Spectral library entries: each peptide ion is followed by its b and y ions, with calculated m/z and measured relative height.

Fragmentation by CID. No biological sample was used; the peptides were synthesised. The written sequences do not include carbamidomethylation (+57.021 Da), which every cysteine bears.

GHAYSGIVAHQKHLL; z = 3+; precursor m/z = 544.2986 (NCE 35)
BEGIN PEAKS
'195.088','139' "b2"
'215.098','2' "b4(2+)"
'245.186','31' "y2"
'266.125','69' "b3"
'287.124','1' "b6(2+)"
'319.703','2' "y5(2+)"
'343.666','8' "b7(2+)"
'382.245','65' "y3"
'388.232','39' "y6(2+)"
'393.201','14' "b8(2+)"
'423.751','37' "y7(2+)"
'429.188','19' "b4"
'473.285','29' "y8(2+)"
'497.249','29' "b10(2+)"
'510.340','27' "y4"
'516.220','22' "b5"
'529.827','17' "y9(2+)"
'558.338','28' "y10(2+)"
'561.278','36' "b11(2+)"
'573.242','18' "b6"
'601.854','79' "y11(2+)"
'625.325','90' "b12(2+)"
'638.398','36' "y5"
'683.385','315' "y12(2+)"
'686.326','78' "b7"
'693.855','34' "b13(2+)"
'718.904','999' "y13(2+)"
'750.397','23' "b14(2+)"
'775.457','51' "y6"
'785.394','28' "b8"
'787.434','3' "y14(2+)"
'846.494','37' "y7"
'856.431','37' "b9"
'945.563','17' "y8"
'993.490','5' "b10"
'1058.647','1' "y9"
'1115.668','1' "y10"
'1121.549','3' "b11"
'1202.700','2' "y11"
'1249.644','2' "b12"
END PEAKS

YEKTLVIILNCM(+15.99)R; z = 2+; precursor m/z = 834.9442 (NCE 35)
BEGIN PEAKS
'293.113','30' "b2"
'322.154','26' "y2"
'421.208','43' "b3"
'424.250','60' "b7(2+)"
'468.244','60' "y7(2+)"
'480.792','26' "b8(2+)"
'482.185','177' "y3"
'522.256','142' "b4"
'537.334','43' "b9(2+)"
'574.320','197' "y9(2+)"
'594.355','37' "b10(2+)"
'596.228','615' "y4"
'635.340','261' "b5"
'674.371','59' "b11(2+)"
'688.891','532' "y11(2+)"
'709.312','669' "y5"
'734.408','625' "b6"
'753.413','107' "y12(2+)"
'822.396','705' "y6"
'847.492','345' "b7"
'935.480','999' "y7"
'960.576','428' "b8"
'1034.549','787' "y8"
'1073.661','548' "b9"
'1147.633','418' "y9"
'1187.703','88' "b10"
'1248.680','374' "y10"
'1347.734','73' "b11"
'1376.775','23' "y11"
'1494.770','66' "b12"
'1505.818','7' "y12"
END PEAKS

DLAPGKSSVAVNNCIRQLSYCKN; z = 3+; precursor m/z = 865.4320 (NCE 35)
BEGIN PEAKS
'261.156','13' "y2"
'300.155','30' "b3"
'335.182','1' "b7(2+)"
'336.145','4' "y5(2+)"
'397.208','8' "b4"
'421.186','48' "y3"
'428.232','5' "b9(2+)"
'454.230','11' "b5"
'463.751','7' "b10(2+)"
'513.285','8' "b11(2+)"
'570.306','7' "b12(2+)"
'582.325','13' "b6"
'584.250','34' "y4"
'591.308','11' "y9(2+)"
'627.328','54' "b13(2+)"
'669.357','33' "b7"
'671.282','94' "y5"
'671.324','94' "y10(2+)"
'707.343','22' "b14(2+)"
'728.345','70' "y11(2+)"
'756.389','48' "b8"
'784.366','283' "y6"
'785.367','92' "y12(2+)"
'834.901','68' "y13(2+)"
'841.936','37' "b16(2+)"
'855.457','12' "b9"
'870.419','81' "y14(2+)"
'905.965','32' "b17(2+)"
'912.424','25' "y7"
'919.954','86' "y15(2+)"
'926.494','22' "b10"
'962.507','88' "b18(2+)"
'963.470','186' "y16(2+)"
'1006.023','84' "b19(2+)"
'1006.986','536' "y17(2+)"
'1025.563','21' "b11"
'1068.526','38' "y8"
'1071.033','79' "y18(2+)"
'1087.555','110' "b20(2+)"
'1099.544','143' "y19(2+)"
'1139.605','379' "b12"
'1148.070','999' "y20(2+)"
'1167.570','165' "b21(2+)"
'1181.609','12' "y9"
'1183.589','102' "y21(2+)"
'1231.618','78' "b22(2+)"
'1253.648','5' "b13"
'1341.640','11' "y10"
'1413.679','3' "b14"
'1455.683','7' "y11"
'1526.763','2' "b15"
'1569.726','9' "y12"
'1668.794','3' "y13"
'1682.864','1' "b16"
'1739.832','2' "y14"
'1924.007','1' "b18"
END PEAKS

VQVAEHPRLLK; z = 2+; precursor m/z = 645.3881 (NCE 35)
BEGIN PEAKS
'228.134','334' "b2"
'260.197','30' "y2"
'327.203','199' "b3"
'332.674','10' "b6(2+)"
'373.281','75' "y3"
'381.201','34' "b7(2+)"
'382.250','39' "y6(2+)"
'398.240','73' "b4"
'459.251','117' "b8(2+)"
'482.290','148' "y8(2+)"
'515.793','297' "b9(2+)"
'527.282','141' "b5"
'529.382','59' "y4"
'531.825','770' "y9(2+)"
'572.335','437' "b10(2+)"
'595.854','150' "y10(2+)"
'626.435','999' "y5"
'664.341','444' "b6"
'761.394','36' "b7"
'763.494','697' "y6"
'892.536','290' "y7"
'917.495','130' "b8"
'963.573','548' "y8"
'1030.579','76' "b9"
'1062.642','420' "y9"
'1143.663','136' "b10"
'1190.700','4' "y10"
END PEAKS

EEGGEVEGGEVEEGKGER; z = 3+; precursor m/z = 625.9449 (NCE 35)
BEGIN PEAKS
'175.119','1' "y1"
'245.143','19' "y4(2+)"
'259.092','14' "b2"
'273.653','4' "y5(2+)"
'316.114','1' "b3"
'338.175','15' "y6(2+)"
'361.183','13' "y3"
'373.135','3' "b4"
'402.696','20' "y7(2+)"
'452.230','42' "y8(2+)"
'489.278','2' "y4"
'502.178','16' "b5"
'516.751','23' "y9(2+)"
'545.262','109' "y10(2+)"
'546.299','21' "y5"
'573.773','765' "y11(2+)"
'601.246','14' "b6"
'638.294','999' "y12(2+)"
'675.342','12' "y6"
'687.828','886' "y13(2+)"
'730.289','7' "b7"
'752.350','237' "y14(2+)"
'780.860','71' "y15(2+)"
'787.310','4' "b8"
'804.385','11' "y7"
'809.371','398' "y16(2+)"
'851.358','2' "b17(2+)"
'873.892','4' "y17(2+)"
'903.453','6' "y8"
'973.375','1' "b10"
'1032.496','1' "y9"
'1072.443','1' "b11"
'1146.539','1' "y11"
'1330.528','1' "b13"
'1387.550','1' "b14"
END PEAKS

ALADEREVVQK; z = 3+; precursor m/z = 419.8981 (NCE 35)
BEGIN PEAKS
'138.089','1' "y2(2+)"
'147.113','16' "y1"
'185.128','657' "b2"
'237.158','5' "y4(2+)"
'256.166','54' "b3"
'275.171','7' "y2"
'328.672','10' "b6(2+)"
'371.193','148' "b4"
'374.240','40' "y3"
'379.730','31' "y6(2+)"
'393.193','32' "b7(2+)"
'442.727','17' "b8(2+)"
'444.251','999' "y7(2+)"
'473.308','17' "y4"
'492.261','24' "b9(2+)"
'500.235','13' "b5"
'501.764','433' "y8(2+)"
'556.291','16' "b10(2+)"
'593.825','205' "y10(2+)"
'602.351','13' "y5"
'656.336','2' "b6"
'785.379','3' "b7"
'884.447','3' "b8"
'887.495','1' "y7"
'983.516','2' "b9"
END PEAKS

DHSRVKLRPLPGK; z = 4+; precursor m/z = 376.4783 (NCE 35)
BEGIN PEAKS
'127.050','1' "b2(2+)"
'147.113','36' "y1"
'151.097','2' "y3(2+)"
'166.080','3' "b4(3+)"
'199.103','1' "b5(3+)"
'204.134','9' "y2"
'223.147','1' "y6(3+)"
'248.617','23' "b4(2+)"
'253.093','177' "b2"
'256.166','16' "y5(2+)"
'298.151','7' "b5(2+)"
'301.187','41' "y3"
'303.540','2' "y8(3+)"
'331.530','40' "b8(3+)"
'336.562','10' "y9(3+)"
'340.125','12' "b3"
'362.198','109' "b6(2+)"
'388.596','26' "y10(3+)"
'390.758','45' "y7(2+)"
'401.575','61' "b10(3+)"
'417.607','999' "y11(3+)"
'433.926','77' "b11(3+)"
'452.933','933' "b12(3+)"
'454.806','36' "y8(2+)"
'463.293','46' "y12(3+)"
'496.226','18' "b4"
'496.791','17' "b8(2+)"
'504.340','42' "y9(2+)"
'511.324','24' "y5"
'595.295','2' "b5"
'601.859','99' "b10(2+)"
'650.386','1' "b11(2+)"
'667.425','1' "y6"
'678.897','1' "b12(2+)"
'723.390','1' "b6"
'780.509','4' "y7"
'836.474','1' "b7"
END PEAKS

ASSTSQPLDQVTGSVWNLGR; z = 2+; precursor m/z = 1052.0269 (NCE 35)
BEGIN PEAKS
'345.224','32' "y3"
'434.188','11' "b5"
'459.267','109' "y4"
'562.247','92' "b6"
'645.347','363' "y5"
'659.299','8' "b7"
'666.339','1' "y12(2+)"
'744.415','143' "y6"
'771.407','83' "y14(2+)"
'772.384','64' "b8"
'831.447','111' "y7"
'835.436','85' "y15(2+)"
'887.411','99' "b9"
'888.469','320' "y8"
'929.476','55' "y17(2+)"
'972.992','73' "y18(2+)"
'989.516','425' "y9"
'1015.469','89' "b10"
'1016.508','78' "y19(2+)"
'1088.585','161' "y10"
'1114.537','162' "b11"
'1215.585','90' "b12"
'1216.643','246' "y11"
'1272.607','28' "b13"
'1331.670','160' "y12"
'1359.639','56' "b14"
'1444.754','24' "y13"
'1458.707','98' "b15"
'1541.807','999' "y14"
'1644.786','50' "b16"
'1669.866','38' "y15"
'1756.898','27' "y16"
'1758.829','28' "b17"
'1871.913','93' "b18"
'1928.935','17' "b19"
'1944.977','4' "y18"
END PEAKS

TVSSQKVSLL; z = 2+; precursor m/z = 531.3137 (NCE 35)
BEGIN PEAKS
'201.123','277' "b2"
'245.186','65' "y2"
'280.194','1' "y5(2+)"
'288.155','39' "b3"
'316.174','37' "b6(2+)"
'332.218','36' "y3"
'344.224','18' "y6(2+)"
'375.187','10' "b4"
'387.740','5' "y7(2+)"
'409.224','23' "b8(2+)"
'431.256','185' "y8(2+)"
'431.286','185' "y4"
'465.766','200' "b9(2+)"
'480.790','16' "y9(2+)"
'503.246','53' "b5"
'559.381','70' "y5"
'631.341','43' "b6"
'687.440','47' "y6"
'730.409','164' "b7"
'774.472','78' "y7"
'817.441','115' "b8"
'861.504','999' "y8"
'930.525','172' "b9"
END PEAKS

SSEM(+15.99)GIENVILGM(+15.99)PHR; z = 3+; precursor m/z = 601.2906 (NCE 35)
BEGIN PEAKS
'175.071','28' "b2"
'175.119','28' "y1"
'205.119','18' "y3(2+)"
'278.637','16' "y4(2+)"
'304.114','26' "b3"
'307.147','51' "y5(2+)"
'312.178','8' "y2"
'363.689','193' "y6(2+)"
'409.231','217' "y3"
'420.231','123' "y7(2+)"
'451.149','87' "b4"
'526.787','131' "y9(2+)"
'556.266','77' "y4"
'591.308','576' "y10(2+)"
'613.287','520' "y5"
'621.255','53' "b6"
'647.850','87' "y11(2+)"
'676.361','999' "y12(2+)"
'726.372','488' "y6"
'749.879','872' "y13(2+)"
'750.297','872' "b7"
'814.376','589' "b15(2+)"
'814.400','589' "y14(2+)"
'839.456','203' "y7"
'857.916','31' "y15(2+)"
'864.340','82' "b8"
'938.524','20' "y8"
'963.409','186' "b9"
'1052.567','13' "y9"
'1076.493','86' "b10"
'1181.609','6' "y10"
'1189.577','16' "b11"
'1246.598','4' "b12"
'1294.694','4' "y11"
'1351.715','1' "y12"
'1393.634','3' "b13"
'1490.687','1' "b14"
END PEAKS

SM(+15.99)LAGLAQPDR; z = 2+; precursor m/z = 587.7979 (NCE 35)
BEGIN PEAKS
'175.119','57' "y1"
'235.075','177' "b2"
'290.146','10' "y2"
'348.159','231' "b3"
'350.193','4' "y6(2+)"
'387.199','999' "y3"
'414.222','6' "y8(2+)"
'419.196','294' "b4"
'470.764','34' "y9(2+)"
'476.217','58' "b5"
'515.257','506' "y4"
'544.282','43' "y10(2+)"
'589.301','1' "b6"
'660.339','408' "b7"
'699.378','108' "y6"
'756.400','711' "y7"
'788.397','603' "b8"
'827.437','349' "y8"
'885.450','14' "b9"
'940.521','377' "y9"
'1000.477','44' "b10"
END PEAKS

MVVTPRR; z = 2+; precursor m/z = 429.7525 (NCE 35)
BEGIN PEAKS
'175.119','999' "y1"
'231.116','545' "b2"
'265.164','135' "y4(2+)"
'314.698','483' "y5(2+)"
'330.185','251' "b3"
'331.220','93' "y2"
'342.697','80' "b6(2+)"
'364.232','402' "y6(2+)"
'528.285','18' "b5"
'529.320','437' "y4"
'628.389','675' "y5"
'684.386','353' "b6"
'727.457','66' "y6"
END PEAKS